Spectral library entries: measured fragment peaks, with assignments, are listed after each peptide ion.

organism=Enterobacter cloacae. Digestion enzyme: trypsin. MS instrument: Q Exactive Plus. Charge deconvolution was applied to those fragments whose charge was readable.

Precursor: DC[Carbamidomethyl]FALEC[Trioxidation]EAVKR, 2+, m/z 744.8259
110.07 11
120.08 44 immonium F
127.09 12
129.10 28
133.06 23
136.08 14
147.11 8
157.13 35 int(AL-CO)
175.12 50 y1
185.13 44 int(AL)
248.07 8 a2
274.19 16
276.07 56 b2
298.21 24
299.06 23
303.21 100 y2
332.12 32
402.28 29 y3
423.13 30 b3
433.21 17
473.32 69 y4
494.17 27 b4
546.29 17
602.36 24 y5
753.36 29 y6
780.36 14
864.38 11 y7-H2O
882.40 28 y7
889.43 10
919.44 8
987.44 12
995.48 36 y8
1049.45 22
1066.52 34 y9
1120.50 17
1121.48 10
1191.53 34
1213.56 10
1304.60 9
1752.74 9
Confidence: highly likely

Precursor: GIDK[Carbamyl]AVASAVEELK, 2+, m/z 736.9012
120.08 13
127.09 24
129.10 13 y1-H2O
130.09 5 y1-NH3
136.08 16
143.12 29 a2
147.11 10 y1
171.11 18 b2
175.12 5
226.12 6
244.13 6
260.20 10 y2
270.11 8
286.14 24 b3
302.15 5
303.17 6
341.15 13
358.17 11 int(DK[Carbamyl]A)
371.23 6 y3-H2O
389.24 7 y3
398.17 10
440.22 15 b4-NH3
457.23 7
483.26 8
485.27 6
500.28 6
511.25 20 b5-NH3
518.28 14 y4
587.27 6
610.32 11 b6-NH3
617.35 10 y5
688.39 14 y6
775.42 45 y7
846.46 100 y8
878.44 8
945.53 77 y9
1016.57 66 y10
1058.52 16
1285.67 5 y12-NH3
1429.79 14
Confidence: highly likely